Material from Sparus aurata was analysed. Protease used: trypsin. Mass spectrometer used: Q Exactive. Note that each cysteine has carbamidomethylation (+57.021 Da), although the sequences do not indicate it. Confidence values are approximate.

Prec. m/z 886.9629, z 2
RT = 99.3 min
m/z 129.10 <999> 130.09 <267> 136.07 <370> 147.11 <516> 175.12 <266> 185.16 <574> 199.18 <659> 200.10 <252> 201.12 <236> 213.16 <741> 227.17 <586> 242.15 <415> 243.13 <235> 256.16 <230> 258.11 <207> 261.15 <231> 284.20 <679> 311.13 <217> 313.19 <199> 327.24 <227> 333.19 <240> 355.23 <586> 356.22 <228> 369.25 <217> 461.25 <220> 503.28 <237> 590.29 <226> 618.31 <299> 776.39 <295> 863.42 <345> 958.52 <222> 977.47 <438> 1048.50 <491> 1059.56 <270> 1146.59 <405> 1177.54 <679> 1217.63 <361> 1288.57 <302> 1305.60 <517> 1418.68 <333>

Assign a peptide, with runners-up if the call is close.
LVAALQEANSSVEQWK
Match probability: 0.99

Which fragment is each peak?
129.10 [y1-H2O], 130.09 [y1-NH3], 147.11 [y1], 185.16 [a2], 213.16 [b2], 242.15 [LQ internal], 256.16 [AAL internal], 258.11 [QE internal], 284.20 [b3], 313.19 [ALQ internal], 327.24 [a4], 333.19 [y2], 355.23 [b4], 461.25 [y3], 590.29 [y4], 776.39 [y6], 863.42 [y7], 977.47 [y8], 1048.50 [y9], 1177.54 [y10], 1288.57 [y11-NH3], 1305.60 [y11], 1418.68 [y12]

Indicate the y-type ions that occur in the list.
y1, y2, y3, y4, y6, y7, y8, y9, y10, y11 and y12.

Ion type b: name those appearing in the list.
b2, b3 and b4.

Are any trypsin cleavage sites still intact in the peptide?
No site was missed.

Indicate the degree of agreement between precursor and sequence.
The theoretical m/z is 886.9625, which gives an error of +0.4 ppm.